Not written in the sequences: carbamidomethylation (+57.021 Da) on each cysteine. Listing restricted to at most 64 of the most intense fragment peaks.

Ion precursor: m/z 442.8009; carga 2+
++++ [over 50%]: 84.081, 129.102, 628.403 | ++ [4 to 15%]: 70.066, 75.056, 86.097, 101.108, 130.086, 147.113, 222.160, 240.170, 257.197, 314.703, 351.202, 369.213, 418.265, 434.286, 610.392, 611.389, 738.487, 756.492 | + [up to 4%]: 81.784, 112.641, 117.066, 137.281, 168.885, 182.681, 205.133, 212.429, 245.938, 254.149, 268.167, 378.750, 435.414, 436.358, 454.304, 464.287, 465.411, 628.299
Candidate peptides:
#1 KKPIGTIK 98%
Formula: C41H77N11O10
Mass error: +2.0 ppm
Share of listed intensity explained: 83%
Cleavages seen: 4 of 7
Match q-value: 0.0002
Protein: Electron transfer flavoprotein small subunit (etfB, B0MCQ5)
Location: 202-209
Taxon: Anaerostipes caccae
Measured neutral mass: 883.587 Da
Matched peaks: 70.066 -> immonium P, 84.081 -> immonium K-NH3, 86.097 -> immonium L/I, 101.108 -> a1+, 129.102 -> y1-H2O+, 130.086 -> y1-NH3+, 147.113 -> y1+, 240.170 -> b2-NH3+, 257.197 -> b2+, 268.167 -> PIG internal, 314.703 -> y6++, 369.213 -> PIGT internal, 378.750 -> y7++, 418.265 -> y4+, 434.286 -> parent-NH3++, 610.392 -> y6-H2O+, 628.403 -> y6+, 738.487 -> b7+, 756.492 -> y7+

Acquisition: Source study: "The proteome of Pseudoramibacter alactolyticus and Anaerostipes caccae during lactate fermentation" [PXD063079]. Species in the dataset: Anaerostipes caccae and Pseudoramibacter alactolyticus. The sample: material: cells; time: mid-exponential phase. Proteins were cut into peptides with trypsin. These are HCD spectra acquired on Q Exactive.